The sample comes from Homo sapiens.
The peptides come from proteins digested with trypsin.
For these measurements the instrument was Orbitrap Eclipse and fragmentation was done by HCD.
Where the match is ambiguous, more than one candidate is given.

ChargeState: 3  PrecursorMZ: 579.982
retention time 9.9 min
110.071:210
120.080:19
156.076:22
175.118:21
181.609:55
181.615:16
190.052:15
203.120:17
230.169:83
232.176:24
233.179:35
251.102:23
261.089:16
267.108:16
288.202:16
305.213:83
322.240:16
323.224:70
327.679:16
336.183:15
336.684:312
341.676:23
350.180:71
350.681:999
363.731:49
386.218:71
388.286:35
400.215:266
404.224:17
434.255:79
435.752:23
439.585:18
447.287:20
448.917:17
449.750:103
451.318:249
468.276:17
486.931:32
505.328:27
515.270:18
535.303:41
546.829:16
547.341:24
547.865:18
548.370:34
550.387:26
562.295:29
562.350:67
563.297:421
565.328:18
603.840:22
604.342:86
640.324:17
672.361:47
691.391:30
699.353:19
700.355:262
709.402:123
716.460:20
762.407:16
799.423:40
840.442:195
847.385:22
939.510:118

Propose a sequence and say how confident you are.
(+304.21)-EEHVVMEEK(+304.21) (0.99)

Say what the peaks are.
350.681 b_3++
563.297 b_2
400.215 b_4++
700.355 b_3
451.318 y_1
110.071 immonium H
840.442 y_4
709.402 y_3
939.510 y_5
449.750 b_5++
305.213 whole tag
434.255 b_1
562.350 y_2-H2O
672.361 a_3
535.303 a_2
799.423 b_4
691.391 y_3-H2O
341.676 b_3-H2O++
515.270 b_6++
261.089 internal ME
267.108 internal EH